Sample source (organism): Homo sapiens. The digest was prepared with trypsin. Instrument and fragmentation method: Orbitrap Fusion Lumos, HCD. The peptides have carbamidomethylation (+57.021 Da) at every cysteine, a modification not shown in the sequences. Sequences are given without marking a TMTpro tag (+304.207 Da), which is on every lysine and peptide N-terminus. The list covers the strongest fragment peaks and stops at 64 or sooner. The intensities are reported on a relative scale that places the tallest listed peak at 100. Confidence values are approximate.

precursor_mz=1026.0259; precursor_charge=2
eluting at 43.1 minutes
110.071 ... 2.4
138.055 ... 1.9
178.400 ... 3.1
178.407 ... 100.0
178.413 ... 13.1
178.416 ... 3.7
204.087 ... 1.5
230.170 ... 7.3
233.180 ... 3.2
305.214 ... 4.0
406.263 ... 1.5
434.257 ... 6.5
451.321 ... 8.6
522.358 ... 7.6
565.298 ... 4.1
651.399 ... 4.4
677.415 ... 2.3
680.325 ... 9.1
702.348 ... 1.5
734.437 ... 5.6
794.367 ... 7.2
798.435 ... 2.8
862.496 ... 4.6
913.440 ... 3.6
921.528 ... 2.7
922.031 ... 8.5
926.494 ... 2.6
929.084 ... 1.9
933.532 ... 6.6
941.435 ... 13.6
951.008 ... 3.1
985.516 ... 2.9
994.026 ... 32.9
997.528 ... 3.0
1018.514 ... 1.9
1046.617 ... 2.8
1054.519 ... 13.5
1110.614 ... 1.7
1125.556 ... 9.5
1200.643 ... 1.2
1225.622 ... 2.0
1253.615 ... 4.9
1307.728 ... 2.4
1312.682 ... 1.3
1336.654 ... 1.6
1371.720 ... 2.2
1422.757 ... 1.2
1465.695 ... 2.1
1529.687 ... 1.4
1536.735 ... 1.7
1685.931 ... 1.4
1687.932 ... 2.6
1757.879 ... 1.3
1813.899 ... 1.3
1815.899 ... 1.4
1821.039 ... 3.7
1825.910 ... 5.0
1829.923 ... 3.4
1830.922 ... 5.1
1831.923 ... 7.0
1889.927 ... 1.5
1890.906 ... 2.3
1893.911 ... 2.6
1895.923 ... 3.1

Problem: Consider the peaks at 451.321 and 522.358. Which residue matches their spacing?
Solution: A residue mass of 71.037, that of alanine (A), matches the observed gap of 71.037.

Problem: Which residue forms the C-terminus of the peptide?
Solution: K = lysine.

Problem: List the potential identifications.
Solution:
1) EMDNFLAQM(ox)EAK (prob. 99%)

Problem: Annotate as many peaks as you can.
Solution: 994.026 is p-64^2; 941.435 is b(5); 1054.519 is b(6); 1125.556 is b(7); 680.325 is b(3); 451.321 is y(1); 522.358 is y(2); 794.367 is b(4); 933.532 is y(6)-64; 434.257 is b(1); 734.437 is y(4)-64; 1253.615 is b(8); 862.496 is y(5)-64; 651.399 is y(3); 565.298 is b(2); 305.214 is cleaved tag; 913.440 is a(5); 997.528 is y(6); 798.435 is y(4); 1046.617 is y(7)-64; 926.494 is y(5); 1307.728 is y(9)-64; 1371.720 is y(9); 1465.695 is b(10)-64; 1225.622 is a(8); 1110.614 is y(7); 1536.735 is b(11)-64; 1336.654 is b(9)-64; 406.263 is a(1); 1529.687 is b(10); 1422.757 is y(10)-64